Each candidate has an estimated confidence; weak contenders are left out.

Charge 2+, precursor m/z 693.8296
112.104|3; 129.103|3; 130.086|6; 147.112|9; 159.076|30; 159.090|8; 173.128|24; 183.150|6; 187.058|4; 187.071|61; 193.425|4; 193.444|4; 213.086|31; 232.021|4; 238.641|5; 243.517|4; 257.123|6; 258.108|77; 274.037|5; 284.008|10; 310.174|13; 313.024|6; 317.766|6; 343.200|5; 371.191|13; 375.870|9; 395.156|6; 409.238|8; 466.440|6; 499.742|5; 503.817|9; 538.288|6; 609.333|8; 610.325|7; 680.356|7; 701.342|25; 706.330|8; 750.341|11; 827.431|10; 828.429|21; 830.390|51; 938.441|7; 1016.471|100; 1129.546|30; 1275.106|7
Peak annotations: 147.11 (y1+ +K), 310.17 (y2+ +Y), 409.24 (y3+ +V), 538.29 (y4+ +E), 701.34 (y5+ +Y), 830.39 (y6+ +E), 1016.47 (y7+ +W), 1129.55 (y8+ +L), 187.07 (b2+ +N(deam)A), 258.11 (b3+ +A), 371.19 (b4+ +L), 129.10 (y1-H2O+), 130.09 (y1-NH3+), 159.08 (a2+), 159.09 (imm(W))
Sequence: N(deam)AALWEYEVYK
Confidence in the match: confident, 99%
Alternative assignments: -
Molecular formula: C66H91N13O20
Calculated monoisotopic mass: 1385.6503 Da
Precursor mass error: -4.1 ppm
Intensity explained: 64%
Protein match: Vacuolar protein sorting-associated protein 41 homolog (VPS41, P49754)
Position in protein: 425-435
Species: Homo sapiens
Measured neutral mass: 1385.645 Da
Order not shown by the fragments: N1-A2

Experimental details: Organism: Homo sapiens. Proteins were digested with trypsin. The method of fragmentation was HCD.